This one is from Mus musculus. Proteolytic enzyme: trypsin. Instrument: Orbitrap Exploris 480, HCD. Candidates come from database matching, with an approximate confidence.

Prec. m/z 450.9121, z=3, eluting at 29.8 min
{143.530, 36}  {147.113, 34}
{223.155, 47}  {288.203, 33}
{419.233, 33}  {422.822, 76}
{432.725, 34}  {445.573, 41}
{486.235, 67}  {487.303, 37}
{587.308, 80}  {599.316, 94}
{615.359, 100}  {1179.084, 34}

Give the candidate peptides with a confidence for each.
REEAIHQAQLR
Confidence: 0.99

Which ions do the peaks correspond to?
288.203: y(2) | 432.725: b(7)(2+) | 486.235: b(4) | 487.303: y(4) | 599.316: b(5) | 615.359: y(5)